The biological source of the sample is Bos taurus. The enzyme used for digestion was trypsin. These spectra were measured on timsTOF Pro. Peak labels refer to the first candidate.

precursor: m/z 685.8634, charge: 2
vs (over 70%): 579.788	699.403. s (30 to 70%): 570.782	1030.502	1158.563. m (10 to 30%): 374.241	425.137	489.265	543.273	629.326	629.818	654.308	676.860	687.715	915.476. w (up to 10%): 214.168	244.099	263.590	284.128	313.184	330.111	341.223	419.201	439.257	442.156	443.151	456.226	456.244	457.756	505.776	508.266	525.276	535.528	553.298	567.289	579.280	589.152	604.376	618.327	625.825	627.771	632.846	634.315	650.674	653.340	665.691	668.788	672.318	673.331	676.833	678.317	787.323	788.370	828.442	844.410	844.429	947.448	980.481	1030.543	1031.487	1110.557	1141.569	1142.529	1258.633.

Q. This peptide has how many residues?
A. 12 residues in total.

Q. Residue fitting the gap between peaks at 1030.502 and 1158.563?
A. The match is glutamine (Q): gap 128.061, residue mass 128.059.

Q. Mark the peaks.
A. y3 +LNK (374.241) | y4 +D (489.265) | y6 +PL (699.403) | y7 +E (828.442) | y8 +S (915.476) | y9 +D (1030.502) | y10 +Q (1158.563) | y10(2+) (579.788) | y11(2+) +V (629.326) | b3 +LVQ (341.223) | b4 +D (456.244) | b5 +S (543.273) | b6 +E (672.318) | b10 (1110.557) | y10-H2O(2+) (570.782) | b6-H2O (654.308) | precursor-H2O(2+) (676.860) | internal PLDL (439.257) | internal PLDLN (553.298)

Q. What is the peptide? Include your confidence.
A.
#1 LVQDSEPLDLNK, confident, 99%

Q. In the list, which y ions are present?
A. y3, y4, y6, y7, y8, y9, y10 and y11.

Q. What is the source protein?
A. Nitric oxide synthase, inducible (NOS2, Q27995), residues 711 to 722.